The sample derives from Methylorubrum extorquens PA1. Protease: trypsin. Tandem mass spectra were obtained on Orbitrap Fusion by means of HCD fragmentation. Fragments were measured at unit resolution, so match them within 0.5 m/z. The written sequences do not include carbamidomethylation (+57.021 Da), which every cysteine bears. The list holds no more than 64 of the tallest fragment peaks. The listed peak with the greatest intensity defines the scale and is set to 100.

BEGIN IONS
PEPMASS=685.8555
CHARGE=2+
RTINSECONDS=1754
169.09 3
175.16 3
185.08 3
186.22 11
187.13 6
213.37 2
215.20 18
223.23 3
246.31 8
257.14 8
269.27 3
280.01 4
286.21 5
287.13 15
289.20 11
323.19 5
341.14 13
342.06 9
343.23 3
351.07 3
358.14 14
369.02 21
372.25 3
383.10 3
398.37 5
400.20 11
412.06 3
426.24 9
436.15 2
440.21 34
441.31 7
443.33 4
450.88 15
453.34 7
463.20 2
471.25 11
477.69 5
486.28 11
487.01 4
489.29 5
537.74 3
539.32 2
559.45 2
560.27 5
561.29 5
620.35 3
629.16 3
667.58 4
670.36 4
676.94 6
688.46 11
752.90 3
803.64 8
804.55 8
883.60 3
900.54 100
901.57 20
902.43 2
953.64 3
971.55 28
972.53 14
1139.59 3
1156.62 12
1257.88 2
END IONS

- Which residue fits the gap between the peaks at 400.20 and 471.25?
  The observed gap, 71.05, agrees with the residue mass of alanine (A), 71.04.

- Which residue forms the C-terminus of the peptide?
  Arginine, written R.

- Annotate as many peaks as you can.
  175.16  y_1
289.20  y_2
489.29  y_4
560.27  y_5
688.46  y_6
900.54  y_8
450.88  y_8(2+)
971.55  y_9
486.28  y_9(2+)
1156.62  y_11
215.20  b_2
400.20  b_4
471.25  b_5
670.36  y_6-H2O
1139.59  y_11-NH3
453.34  b_5-H2O
372.25  a_4
443.33  a_5
676.94  precursor-H2O(2+)
901.57  y_8 M+1
972.53  y_9 M+1

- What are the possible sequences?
  LTGQAPDQASLNR [secure, 99%]

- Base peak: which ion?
  That peak, m/z 900.54, is y_8: the last 8 residues (PDQASLNR), charge 1+.

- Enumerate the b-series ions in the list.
  b2, b4 and b5.

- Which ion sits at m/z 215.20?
  At m/z 215.20: b_2, corresponding to the first 2 residues (LT), charge 1+.